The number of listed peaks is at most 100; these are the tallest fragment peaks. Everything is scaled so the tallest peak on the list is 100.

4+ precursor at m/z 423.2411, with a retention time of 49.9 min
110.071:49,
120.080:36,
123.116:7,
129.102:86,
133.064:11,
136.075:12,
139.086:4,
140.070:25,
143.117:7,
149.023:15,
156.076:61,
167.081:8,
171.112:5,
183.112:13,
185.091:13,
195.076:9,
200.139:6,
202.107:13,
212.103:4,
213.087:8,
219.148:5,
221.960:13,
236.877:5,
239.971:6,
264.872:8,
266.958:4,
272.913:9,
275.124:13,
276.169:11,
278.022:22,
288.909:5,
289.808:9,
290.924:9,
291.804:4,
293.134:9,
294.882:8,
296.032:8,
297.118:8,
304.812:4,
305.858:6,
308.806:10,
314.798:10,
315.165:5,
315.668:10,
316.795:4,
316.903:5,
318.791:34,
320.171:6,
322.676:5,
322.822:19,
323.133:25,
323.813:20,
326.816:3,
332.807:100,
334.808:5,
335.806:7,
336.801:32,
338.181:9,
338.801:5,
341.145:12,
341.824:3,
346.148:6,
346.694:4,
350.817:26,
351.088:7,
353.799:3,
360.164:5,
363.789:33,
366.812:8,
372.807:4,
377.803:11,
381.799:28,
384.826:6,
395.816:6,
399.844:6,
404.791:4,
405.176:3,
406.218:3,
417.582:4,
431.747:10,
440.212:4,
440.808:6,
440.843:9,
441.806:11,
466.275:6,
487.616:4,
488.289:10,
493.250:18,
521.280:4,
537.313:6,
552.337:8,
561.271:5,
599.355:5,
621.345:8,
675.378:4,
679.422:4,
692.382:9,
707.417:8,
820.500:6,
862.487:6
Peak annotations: 156.076 y1; 293.134 y2; 406.218 y3; 493.250 y4; 621.345 y5; 692.382 y6; 346.694 y6^2+; 862.487 y8; 431.747 y8^2+; 488.289 y9^2+; 552.337 y10^2+; 417.582 y11^3+; 213.087 b2; 341.145 b3; 440.212 b4; 599.355 b11^2+; 275.124 y2-H2O; 338.181 y6-NH3^2+; 195.076 b2-H2O; 323.133 b3-H2O; 185.091 a2; 466.275 int(KSIH); 110.071 imm. H; 120.080 imm. F
What it could be:
1. (pyro)-QTQVFKLGLAKSIHH, probability 99%
Matched intensity: 28%
Bond coverage: 12 of 14
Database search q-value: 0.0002
Organism: Homo sapiens
Order not fixed by the main ion series: Q1-T2, G8-L9

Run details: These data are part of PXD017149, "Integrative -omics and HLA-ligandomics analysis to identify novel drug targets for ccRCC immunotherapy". The sample analysed here came from Homo sapiens. The sample: material: tumor tissue; clinical group: clear cell renal cell carcinoma; extract: HLA class II peptides (Tü39 and L243 immunoprecipitation). Sample preparation did not include digestion with a protease. MS instrument: LTQ Orbitrap | fragmentation: HCD.